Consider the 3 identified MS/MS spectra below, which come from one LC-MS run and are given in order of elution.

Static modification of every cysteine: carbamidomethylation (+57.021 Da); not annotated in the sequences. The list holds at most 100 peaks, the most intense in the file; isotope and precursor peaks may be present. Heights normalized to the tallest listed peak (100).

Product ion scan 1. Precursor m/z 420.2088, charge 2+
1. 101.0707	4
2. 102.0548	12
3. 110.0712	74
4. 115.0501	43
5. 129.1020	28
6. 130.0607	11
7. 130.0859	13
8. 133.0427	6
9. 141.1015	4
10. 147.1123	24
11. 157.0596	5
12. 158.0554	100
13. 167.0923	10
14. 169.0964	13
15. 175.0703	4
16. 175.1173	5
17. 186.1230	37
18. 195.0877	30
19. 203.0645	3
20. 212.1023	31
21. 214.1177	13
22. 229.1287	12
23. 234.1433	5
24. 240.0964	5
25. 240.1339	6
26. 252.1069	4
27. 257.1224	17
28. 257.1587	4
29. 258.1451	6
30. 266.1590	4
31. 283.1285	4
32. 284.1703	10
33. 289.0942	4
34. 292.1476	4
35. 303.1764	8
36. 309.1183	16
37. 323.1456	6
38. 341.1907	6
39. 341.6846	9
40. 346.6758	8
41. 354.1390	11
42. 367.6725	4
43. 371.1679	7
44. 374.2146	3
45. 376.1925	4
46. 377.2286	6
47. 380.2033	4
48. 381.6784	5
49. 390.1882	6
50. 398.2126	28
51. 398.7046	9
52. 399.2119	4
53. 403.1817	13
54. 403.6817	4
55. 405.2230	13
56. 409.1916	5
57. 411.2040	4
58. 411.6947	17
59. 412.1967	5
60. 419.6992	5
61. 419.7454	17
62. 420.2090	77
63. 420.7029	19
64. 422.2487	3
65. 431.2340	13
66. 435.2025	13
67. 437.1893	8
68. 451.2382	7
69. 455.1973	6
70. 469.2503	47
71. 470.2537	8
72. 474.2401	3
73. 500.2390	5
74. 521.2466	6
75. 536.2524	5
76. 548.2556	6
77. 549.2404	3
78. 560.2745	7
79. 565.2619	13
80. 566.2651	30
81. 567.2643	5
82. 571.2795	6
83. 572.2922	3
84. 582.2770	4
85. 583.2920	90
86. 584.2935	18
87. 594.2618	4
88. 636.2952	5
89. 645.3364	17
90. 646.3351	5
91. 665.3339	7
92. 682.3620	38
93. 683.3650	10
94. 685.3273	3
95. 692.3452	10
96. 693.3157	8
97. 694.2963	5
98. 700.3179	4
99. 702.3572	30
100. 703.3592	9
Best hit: (+43.01)-NVNAGGHK
Chance of being right: 0.99
Assigned peaks: 110.07 is immonium H; 115.05 is int(GG); 129.10 is y1-H2O; 130.06 is a1; 130.09 is y1-NH3; 147.11 is y1; 158.06 is b1; 167.09 is int(GH-CO); 186.12 is int(VN-CO); 195.09 is int(GH); 214.12 is int(VN); 229.13 is a2; 240.10 is b2-NH3; 252.11 is int(GGH); 257.12 is b2; 266.16 is y2-H2O; 284.17 is y2; 292.15 is y6 2+; 323.15 is int(AGGH); 341.19 is y3; 341.68 is y7 2+; 354.14 is b3-NH3; 371.17 is b3; 380.20 is y4-H2O; 398.21 is y4; 399.21 is y4 isotope; 411.20 is p-H2O 2+; 411.69 is p-NH3 2+; 412.20 is p-NH3 2+ isotope; 420.21 is p 2+; 469.25 is y5; 470.25 is y5 isotope; 566.27 is y6-NH3; 567.26 is y6-NH3 isotope; 583.29 is y6; 584.29 is y6 isotope; 665.33 is y7-NH3; 682.36 is y7; 683.37 is y7 isotope

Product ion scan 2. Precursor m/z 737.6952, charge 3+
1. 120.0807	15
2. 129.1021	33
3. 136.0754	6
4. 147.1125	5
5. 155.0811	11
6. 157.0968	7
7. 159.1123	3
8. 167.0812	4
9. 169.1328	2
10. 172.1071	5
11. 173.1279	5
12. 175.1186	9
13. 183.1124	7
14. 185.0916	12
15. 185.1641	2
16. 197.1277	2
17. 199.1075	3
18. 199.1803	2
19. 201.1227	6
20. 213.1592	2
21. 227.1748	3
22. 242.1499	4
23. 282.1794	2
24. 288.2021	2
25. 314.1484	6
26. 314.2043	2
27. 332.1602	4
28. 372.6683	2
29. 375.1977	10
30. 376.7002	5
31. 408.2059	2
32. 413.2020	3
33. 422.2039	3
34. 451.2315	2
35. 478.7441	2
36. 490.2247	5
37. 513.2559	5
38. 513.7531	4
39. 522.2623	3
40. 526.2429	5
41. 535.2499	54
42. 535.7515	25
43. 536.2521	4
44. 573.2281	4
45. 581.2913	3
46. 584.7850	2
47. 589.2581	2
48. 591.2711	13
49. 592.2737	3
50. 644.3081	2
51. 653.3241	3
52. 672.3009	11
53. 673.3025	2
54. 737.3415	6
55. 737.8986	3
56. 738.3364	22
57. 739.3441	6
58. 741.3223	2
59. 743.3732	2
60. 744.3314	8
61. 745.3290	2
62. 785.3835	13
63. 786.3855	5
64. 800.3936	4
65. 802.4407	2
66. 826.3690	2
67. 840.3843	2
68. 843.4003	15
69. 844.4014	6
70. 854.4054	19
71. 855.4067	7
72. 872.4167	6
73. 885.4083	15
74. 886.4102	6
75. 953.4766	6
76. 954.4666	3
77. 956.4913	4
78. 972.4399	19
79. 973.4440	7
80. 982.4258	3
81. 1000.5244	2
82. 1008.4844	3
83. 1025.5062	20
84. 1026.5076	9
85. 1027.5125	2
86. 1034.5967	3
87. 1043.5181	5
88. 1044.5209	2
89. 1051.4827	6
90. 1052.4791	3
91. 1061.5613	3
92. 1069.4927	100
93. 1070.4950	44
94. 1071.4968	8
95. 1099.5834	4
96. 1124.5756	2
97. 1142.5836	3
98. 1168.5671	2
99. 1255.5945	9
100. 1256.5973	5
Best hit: (+43.01)-KPVTDCVISVPSFFTDAER
Chance of being right: 0.99
Assigned peaks: 120.08 is immonium F; 157.10 is int(PS-CO); 167.08 is int(PS-H2O); 169.13 is int(PV-CO); 172.11 is b1; 173.13 is int(VT-CO); 175.12 is y1; 183.11 is int(VT-H2O); 185.09 is int(PS); 185.16 is int(VI-CO); 197.13 is int(PV); 201.12 is int(VT); 213.16 is int(VI); 314.15 is int(PSF-H2O); 332.16 is int(PSF); 372.67 is b6 2+; 375.20 is y3; 413.20 is b7-H2O 2+; 422.20 is b7 2+; 478.74 is b8 2+; 490.22 is y4; 513.26 is b9-H2O 2+; 513.75 is b9-H2O 2+ isotope; 522.26 is b9 2+; 526.24 is y9-H2O 2+; 535.25 is y9 2+; 535.75 is y9 2+ isotope; 536.25 is y9 2+ 2nd isotope; 573.23 is int(PVTDC); 584.79 is y10 2+; 591.27 is y5; 592.27 is y5 isotope; 672.30 is int(PVTDCV); 673.30 is int(PVTDCV) isotope; 744.33 is b6; 745.33 is b6 isotope; 826.37 is b7-NH3; 843.40 is b7; 844.40 is b7 isotope; 885.41 is y7; 886.41 is y7 isotope; 954.47 is b17 2+; 956.49 is b8; 972.44 is y8; 973.44 is y8 isotope; 1025.51 is b9-H2O; 1026.51 is b9-H2O isotope; 1027.51 is b9-H2O 2nd isotope; 1043.52 is b9; 1044.52 is b9 isotope; 1051.48 is y9-H2O; 1052.48 is y9-H2O isotope; 1069.49 is y9; 1070.50 is y9 isotope; 1071.50 is y9 2nd isotope; 1124.58 is b10-H2O; 1142.58 is b10; 1168.57 is y10; 1255.59 is y11; 1256.60 is y11 isotope

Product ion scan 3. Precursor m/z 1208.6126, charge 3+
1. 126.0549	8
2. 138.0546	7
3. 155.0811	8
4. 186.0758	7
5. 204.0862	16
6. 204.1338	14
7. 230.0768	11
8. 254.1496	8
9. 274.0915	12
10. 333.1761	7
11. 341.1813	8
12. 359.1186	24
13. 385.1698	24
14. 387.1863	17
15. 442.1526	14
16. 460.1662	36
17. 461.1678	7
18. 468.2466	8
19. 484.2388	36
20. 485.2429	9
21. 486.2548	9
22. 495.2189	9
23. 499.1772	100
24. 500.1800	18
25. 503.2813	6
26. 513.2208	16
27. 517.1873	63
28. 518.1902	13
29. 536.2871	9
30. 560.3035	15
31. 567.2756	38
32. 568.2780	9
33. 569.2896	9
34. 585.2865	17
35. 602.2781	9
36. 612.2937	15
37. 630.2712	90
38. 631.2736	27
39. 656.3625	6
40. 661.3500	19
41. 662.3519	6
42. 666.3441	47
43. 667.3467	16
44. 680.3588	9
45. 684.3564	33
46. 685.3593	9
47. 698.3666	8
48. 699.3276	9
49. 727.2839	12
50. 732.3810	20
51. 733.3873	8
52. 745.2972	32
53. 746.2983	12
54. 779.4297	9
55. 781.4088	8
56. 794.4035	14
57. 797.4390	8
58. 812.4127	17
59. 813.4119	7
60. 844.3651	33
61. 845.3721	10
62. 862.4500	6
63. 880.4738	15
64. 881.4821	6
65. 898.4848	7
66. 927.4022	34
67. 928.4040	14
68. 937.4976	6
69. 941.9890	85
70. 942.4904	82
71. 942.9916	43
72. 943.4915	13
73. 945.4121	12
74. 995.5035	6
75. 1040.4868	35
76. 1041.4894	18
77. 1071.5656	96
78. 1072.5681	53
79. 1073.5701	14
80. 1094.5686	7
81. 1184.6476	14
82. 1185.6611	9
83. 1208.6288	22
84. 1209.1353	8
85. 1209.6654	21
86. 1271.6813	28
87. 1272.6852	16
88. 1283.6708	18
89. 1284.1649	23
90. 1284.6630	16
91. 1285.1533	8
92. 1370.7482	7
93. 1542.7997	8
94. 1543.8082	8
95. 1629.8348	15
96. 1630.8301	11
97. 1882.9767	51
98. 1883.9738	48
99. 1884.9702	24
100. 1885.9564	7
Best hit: (+43.01)-GEETGIDVTLPTGEVTVPGVSGDVSLPEIATGGLEGK
Chance of being right: 0.99
Assigned peaks: 155.08 is int(PG); 204.13 is y2; 230.08 is b2; 254.15 is int(VPG); 333.18 is y3; 341.18 is int(PGVS); 359.12 is b3; 385.17 is int(PTGE); 387.19 is int(TGID); 442.15 is b4-H2O; 460.17 is b4; 461.17 is b4 isotope; 484.24 is int(PTGEV); 485.24 is int(PTGEV) isotope; 486.25 is y5-NH3; 499.18 is b5-H2O; 500.18 is b5-H2O isotope; 503.28 is y5; 517.19 is b5; 518.19 is b5 isotope; 536.29 is y11 2+; 560.30 is y6; 569.29 is int(PEIATG); 585.29 is int(PTGEVT); 602.28 is a6; 630.27 is b6; 631.27 is b6 isotope; 661.35 is y7; 662.35 is y7 isotope; 727.28 is b7-H2O; 732.38 is y8; 733.39 is y8 isotope; 745.30 is b7; 746.30 is b7 isotope; 844.37 is b8; 845.37 is b8 isotope; 927.40 is b9-H2O; 928.40 is b9-H2O isotope; 941.99 is y20 2+; 942.49 is y20 2+ isotope; 942.99 is y20 2+ 2nd isotope; 943.49 is y20 2+ 3rd isotope; 945.41 is b9; 1040.49 is b10-H2O; 1041.49 is b10-H2O isotope; 1071.57 is y11; 1072.57 is y11 isotope; 1073.57 is y11 2nd isotope; 1184.65 is y12; 1185.66 is y12 isotope; 1271.68 is y13; 1272.69 is y13 isotope; 1283.67 is y27 2+; 1284.16 is y27 2+ isotope; 1284.66 is y27 2+ 2nd isotope; 1370.75 is y14; 1542.80 is y16; 1543.81 is y16 isotope; 1629.83 is y17; 1630.83 is y17 isotope; 1882.98 is y20; 1883.97 is y20 isotope; 1884.97 is y20 2nd isotope

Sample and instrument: Source species: Homo sapiens. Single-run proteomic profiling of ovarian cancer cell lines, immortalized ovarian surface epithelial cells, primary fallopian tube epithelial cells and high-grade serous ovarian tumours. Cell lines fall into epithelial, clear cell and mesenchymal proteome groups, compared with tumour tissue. The sample: material: cell line; strain: 59M. The protease here was trypsin. The peptide ions were fragmented by HCD.